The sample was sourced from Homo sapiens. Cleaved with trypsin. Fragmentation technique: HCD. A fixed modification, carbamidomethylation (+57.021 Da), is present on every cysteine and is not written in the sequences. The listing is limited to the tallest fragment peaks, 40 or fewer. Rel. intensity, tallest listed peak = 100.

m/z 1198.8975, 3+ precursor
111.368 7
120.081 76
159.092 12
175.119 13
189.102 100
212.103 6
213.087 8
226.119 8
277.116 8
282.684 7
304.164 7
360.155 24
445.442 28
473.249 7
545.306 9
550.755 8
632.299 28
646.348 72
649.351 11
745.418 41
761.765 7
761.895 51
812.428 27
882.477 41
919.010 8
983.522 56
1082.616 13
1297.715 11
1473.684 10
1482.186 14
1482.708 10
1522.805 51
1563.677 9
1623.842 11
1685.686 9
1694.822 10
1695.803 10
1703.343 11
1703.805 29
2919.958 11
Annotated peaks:
m/z 120.081: immonium F
m/z 646.348: y5
m/z 983.522: y8
m/z 761.895: y13^2
m/z 1522.805: y13
m/z 882.477: y7
m/z 745.418: y6
m/z 812.428: y14^2
m/z 175.119: y1
m/z 1082.616: y9
m/z 159.092: immonium W
m/z 1623.842: y14
m/z 649.351: y11^2
m/z 545.306: y4
m/z 226.119: internal PQ
m/z 304.164: y2
m/z 212.103: internal NP
Peptide: [Acetyl]-FETVNPNSTSSWFTESDTPQTNVTHVTQLER
Conf.: good
Modifications: acetylation on the N-terminus | Formula: C155H232N42O57 | Theoretical neutral mass: 3593.6546 Da | Precursor mass error: +4.5 ppm | Taxon: Homo sapiens | Observed mass: 3593.671 Da | Order taken from the database: F1-D17, P19-Q20, T21-N22, Q28-L29